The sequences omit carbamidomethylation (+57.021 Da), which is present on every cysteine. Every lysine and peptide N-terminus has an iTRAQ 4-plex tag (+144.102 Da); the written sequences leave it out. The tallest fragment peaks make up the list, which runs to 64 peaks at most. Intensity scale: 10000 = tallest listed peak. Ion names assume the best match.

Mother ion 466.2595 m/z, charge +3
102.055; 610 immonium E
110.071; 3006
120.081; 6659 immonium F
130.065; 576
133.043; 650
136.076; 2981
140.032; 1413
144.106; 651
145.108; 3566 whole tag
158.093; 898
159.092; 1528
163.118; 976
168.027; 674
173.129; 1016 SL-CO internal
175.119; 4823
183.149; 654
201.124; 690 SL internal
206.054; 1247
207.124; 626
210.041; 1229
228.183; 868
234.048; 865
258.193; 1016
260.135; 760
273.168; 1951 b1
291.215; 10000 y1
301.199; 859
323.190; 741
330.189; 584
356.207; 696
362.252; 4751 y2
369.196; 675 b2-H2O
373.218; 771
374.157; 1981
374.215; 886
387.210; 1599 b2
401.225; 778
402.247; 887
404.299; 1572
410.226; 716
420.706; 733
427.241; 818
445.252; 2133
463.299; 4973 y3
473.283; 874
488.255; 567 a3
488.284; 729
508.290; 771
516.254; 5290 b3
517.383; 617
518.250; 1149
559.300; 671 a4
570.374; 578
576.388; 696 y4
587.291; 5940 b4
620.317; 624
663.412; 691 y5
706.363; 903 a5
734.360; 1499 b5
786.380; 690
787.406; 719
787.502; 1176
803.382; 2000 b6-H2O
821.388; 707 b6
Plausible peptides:
* QNEAFSLTAK (confidence 99%)
Monoisotopic mass: 1395.7602 Da
Share of listed intensity explained: 54%
Bonds covered: 9 of 9
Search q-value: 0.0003
Source protein: Complement C3 (C3, P01027)
Position in protein: 1326-1335
Species: Mus musculus
Neutral mass: 1395.757 Da
Residues the ladder does not order: none

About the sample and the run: The sample was taken from Mus musculus. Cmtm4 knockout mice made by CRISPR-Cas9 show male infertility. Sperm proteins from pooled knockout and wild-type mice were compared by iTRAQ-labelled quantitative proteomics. Recorded for this sample: material: sperm; itraq mix: Cmtm4 knockout and wild type. Proteolysis was carried out with trypsin. Acquisition instrument: Q Exactive.